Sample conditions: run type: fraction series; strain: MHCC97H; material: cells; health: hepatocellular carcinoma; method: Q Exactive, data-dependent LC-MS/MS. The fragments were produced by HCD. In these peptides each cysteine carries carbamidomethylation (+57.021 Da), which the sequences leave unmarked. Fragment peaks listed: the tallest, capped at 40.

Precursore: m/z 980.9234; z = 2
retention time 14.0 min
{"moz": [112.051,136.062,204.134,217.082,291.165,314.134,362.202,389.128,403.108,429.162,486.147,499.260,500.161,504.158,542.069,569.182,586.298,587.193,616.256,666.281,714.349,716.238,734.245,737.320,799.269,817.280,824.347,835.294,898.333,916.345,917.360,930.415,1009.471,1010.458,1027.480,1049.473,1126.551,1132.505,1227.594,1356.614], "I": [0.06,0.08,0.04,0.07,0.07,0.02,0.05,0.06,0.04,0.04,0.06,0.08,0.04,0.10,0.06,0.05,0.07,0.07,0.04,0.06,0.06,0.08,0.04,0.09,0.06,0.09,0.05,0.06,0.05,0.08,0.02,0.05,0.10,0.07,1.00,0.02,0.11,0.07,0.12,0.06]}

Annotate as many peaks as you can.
[(204.134, "y2 +GK"), (291.165, "y3 +S"), (362.202, "y4 +A"), (499.260, "y5 +H"), (586.298, "y6 +S"), (714.349, "y7 +Q"), (930.415, "y9 +SE"), (1027.480, "y10 +P"), (1126.551, "y11 +V"), (1227.594, "y12 +T"), (217.082, "b2 +TD"), (389.128, "b4 +GD"), (504.158, "b5 +D"), (734.245, "b7 +TE"), (835.294, "b8 +T"), (1009.471, "y10-H2O"), (1010.458, "y10-NH3"), (486.147, "b5-H2O"), (587.193, "b6-H2O"), (716.238, "b7-H2O"), (817.280, "b8-H2O"), (916.345, "b9-H2O"), (314.134, "internal-PSE"), (403.108, "internal-DGDD"), (666.281, "internal-PSEQSH")]

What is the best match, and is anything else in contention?
TDGDDTETVPSEQSHASGK (99%)

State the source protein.
Ribosome quality control complex subunit TCF25 (TCF25, Q9BQ70), residues 106 to 124.

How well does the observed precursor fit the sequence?
The error is +1.5 ppm, given a calculated m/z of 980.9220.

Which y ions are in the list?
y2, y3, y4, y5, y6, y7, y9, y10, y11 and y12.

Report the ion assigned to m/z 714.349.
The ion y7 gives the peak at m/z 714.349; it corresponds to the last 7 residues (QSHASGK), charge 1+.